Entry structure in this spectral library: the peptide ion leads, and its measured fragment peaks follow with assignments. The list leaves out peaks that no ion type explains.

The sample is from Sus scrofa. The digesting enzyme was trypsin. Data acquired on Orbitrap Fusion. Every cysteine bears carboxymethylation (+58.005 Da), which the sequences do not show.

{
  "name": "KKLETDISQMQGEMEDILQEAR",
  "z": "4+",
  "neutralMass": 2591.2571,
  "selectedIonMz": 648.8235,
  "peak_mz": [175.119, 201.124, 216.099, 243.129, 246.157, 261.092, 308.676, 375.200, 376.118, 485.249, 486.236, 503.260, 522.292, 616.345, 651.845, 680.357, 715.401, 729.429, 744.877, 745.376, 810.402, 828.486, 844.456, 874.921, 915.516, 923.424, 923.926, 932.432, 932.933, 973.495, 980.470, 988.970, 989.475, 1043.573, 1104.542, 1174.610, 1302.677],
  "y": [19, 9, 7, 6, 28, 6, 8, 30, 9, 8, 16, 100, 5, 93, 4, 4, 11, 14, 17, 22, 7, 13, 24, 5, 4, 4, 16, 41, 53, 13, 4, 9, 12, 10, 8, 8, 7],
  "ion": ["y1", "int(IS)", "int(SQ)", "y4-H2O 2+", "y2", "int(EM)", "y5 2+", "y3", "int(MED)", "y4-H2O", "y4-NH3", "y4", "b9 2+", "y5", "b11 2+", "b12 2+", "b6", "y6", "b13 2+", "b13 2+ M+1", "b14 2+", "b7", "y7", "b15 2+", "b8", "b16-H2O 2+", "b16-NH3 2+", "b16 2+", "b16 2+ M+1", "y8", "b17-NH3 2+", "b17 2+", "b17 2+ M+1", "b9", "y9", "b10", "b11"]
}
Estimated confidence: 0.99